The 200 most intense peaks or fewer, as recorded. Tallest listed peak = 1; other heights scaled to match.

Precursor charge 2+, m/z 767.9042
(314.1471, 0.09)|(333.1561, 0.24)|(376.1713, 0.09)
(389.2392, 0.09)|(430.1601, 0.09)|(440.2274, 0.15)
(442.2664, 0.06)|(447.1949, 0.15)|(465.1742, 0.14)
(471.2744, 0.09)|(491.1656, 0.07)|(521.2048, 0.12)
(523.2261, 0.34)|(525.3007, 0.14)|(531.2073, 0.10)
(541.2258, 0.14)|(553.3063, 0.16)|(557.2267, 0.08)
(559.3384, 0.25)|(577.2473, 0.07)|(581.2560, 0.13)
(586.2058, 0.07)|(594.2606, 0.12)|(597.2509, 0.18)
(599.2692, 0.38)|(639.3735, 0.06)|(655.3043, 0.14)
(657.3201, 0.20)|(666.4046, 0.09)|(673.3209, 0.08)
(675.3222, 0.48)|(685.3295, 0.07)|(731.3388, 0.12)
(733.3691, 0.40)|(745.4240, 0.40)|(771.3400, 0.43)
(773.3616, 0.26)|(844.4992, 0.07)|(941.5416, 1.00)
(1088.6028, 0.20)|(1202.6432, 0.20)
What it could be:
1. NAFNFPVWGLLEK, secure
PTMs: none; Formula: C75H107N17O18; Theoretical neutral mass: 1533.7980 Da; Precursor mass error: -2.7 ppm; Measured neutral mass: 1533.794 Da; Cleavage: one end was not made by the enzyme
Ion assignments: 941.5416 y8, 745.4240 y6, 773.3616 b7-NH3, 559.3384 y5, 333.1561 b3, 1202.6432 y10, 1088.6028 y9, 440.2274 PVWG internal, 447.1949 b4, 594.2606 b5, 471.2744 y8²⁺, 389.2392 y3, 673.3209 b6-H2O, 844.4992 y7, 577.2473 b5-NH3

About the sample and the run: Peptides were produced with trypsin as the protease.